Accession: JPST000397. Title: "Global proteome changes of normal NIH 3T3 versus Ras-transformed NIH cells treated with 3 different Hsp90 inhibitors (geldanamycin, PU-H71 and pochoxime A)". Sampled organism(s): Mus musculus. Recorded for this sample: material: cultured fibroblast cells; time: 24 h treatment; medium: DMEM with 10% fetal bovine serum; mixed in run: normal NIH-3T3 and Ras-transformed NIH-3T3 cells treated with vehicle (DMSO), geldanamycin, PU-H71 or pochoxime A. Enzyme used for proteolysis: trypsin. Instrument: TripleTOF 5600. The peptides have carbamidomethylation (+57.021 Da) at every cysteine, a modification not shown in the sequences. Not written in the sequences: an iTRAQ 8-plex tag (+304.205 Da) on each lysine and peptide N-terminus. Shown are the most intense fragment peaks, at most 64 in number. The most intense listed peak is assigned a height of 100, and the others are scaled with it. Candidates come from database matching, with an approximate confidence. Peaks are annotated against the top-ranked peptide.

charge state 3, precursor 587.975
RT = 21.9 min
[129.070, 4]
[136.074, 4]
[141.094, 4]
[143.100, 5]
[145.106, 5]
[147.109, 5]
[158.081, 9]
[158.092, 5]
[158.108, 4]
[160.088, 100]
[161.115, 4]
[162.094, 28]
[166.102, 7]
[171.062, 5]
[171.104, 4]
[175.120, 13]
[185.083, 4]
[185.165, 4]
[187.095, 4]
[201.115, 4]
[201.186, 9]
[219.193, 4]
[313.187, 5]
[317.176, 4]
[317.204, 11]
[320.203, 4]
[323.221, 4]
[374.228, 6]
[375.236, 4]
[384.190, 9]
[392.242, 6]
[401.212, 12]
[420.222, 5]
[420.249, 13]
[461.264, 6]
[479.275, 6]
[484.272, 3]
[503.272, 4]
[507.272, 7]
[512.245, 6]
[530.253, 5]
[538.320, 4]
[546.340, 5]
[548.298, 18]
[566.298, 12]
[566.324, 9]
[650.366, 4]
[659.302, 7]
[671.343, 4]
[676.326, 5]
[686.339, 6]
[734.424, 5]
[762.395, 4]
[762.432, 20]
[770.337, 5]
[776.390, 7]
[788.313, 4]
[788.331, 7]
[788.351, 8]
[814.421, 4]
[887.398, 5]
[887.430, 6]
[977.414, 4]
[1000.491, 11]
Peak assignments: 158.092 [y1-17] | 175.120 [y1] | 201.115 [y3(2+)] | 384.190 [y3-17] | 392.242 [b1] | 401.212 [y3] | 461.264 [b2-18] | 479.275 [b2] | 512.245 [y4-18] | 530.253 [y4] | 538.320 [a3] | 548.298 [b3-18] | 566.298 [b3] | 659.302 [y5] | 762.432 [b5] | 770.337 [y6-18] | 788.351 [y6] | 887.398 [y7] | 1000.491 [y8]
What it could be:
  SSSPVLVEEEPER 99%
PTMs: only the fixed ones | Elemental formula: C68[13C]7H124N19[15N]O28 | Intensity explained: 31% | Bond coverage: 10 of 12 | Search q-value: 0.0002 | Protein: Phosphatase and actin regulator 4 (Phactr4, Q501J7) | Measured neutral mass: 1760.903 Da | Order taken from the database: P4-V5, P11-E12